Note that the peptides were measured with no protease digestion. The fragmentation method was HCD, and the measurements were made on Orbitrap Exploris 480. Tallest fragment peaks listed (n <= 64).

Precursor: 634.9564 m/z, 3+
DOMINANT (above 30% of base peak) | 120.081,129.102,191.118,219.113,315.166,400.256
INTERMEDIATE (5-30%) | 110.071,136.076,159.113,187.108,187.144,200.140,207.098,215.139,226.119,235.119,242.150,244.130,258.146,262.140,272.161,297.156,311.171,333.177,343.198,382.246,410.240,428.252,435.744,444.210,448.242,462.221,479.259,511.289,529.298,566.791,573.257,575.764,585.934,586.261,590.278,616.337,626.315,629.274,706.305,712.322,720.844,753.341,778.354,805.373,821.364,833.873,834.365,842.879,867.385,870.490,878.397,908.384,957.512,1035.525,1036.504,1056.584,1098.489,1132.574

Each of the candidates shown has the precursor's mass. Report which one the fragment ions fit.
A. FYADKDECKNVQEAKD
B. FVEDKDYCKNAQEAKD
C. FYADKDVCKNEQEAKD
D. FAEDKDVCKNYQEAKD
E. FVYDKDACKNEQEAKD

The answer is D, FAEDKDVCKNYQEAKD.

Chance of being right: 99%
Matched peaks: 120.081 is imm(F), 315.166 is y3-H2O, 191.118 is a2, 219.113 is b2, 262.140 is y2, 842.879 is y14++, 878.397 is y15++, 343.198 is KDV internal, 753.341 is y6, 333.177 is y3, 867.385 is y7, 200.140 is AK internal, 136.076 is imm(Y), 706.305 is b6, 778.354 is y13++, 834.365 is y14-NH3++, 590.278 is y5, 805.373 is b7, 720.844 is y12++, 1098.489 is y9, 833.873 is y14-H2O++, 585.934 is y15+++, 908.384 is b8, 712.322 is b12-H2O++, 462.221 is y4, 244.130 is y2-H2O, 575.764 is b10++, 821.364 is b14++, 444.210 is y4-H2O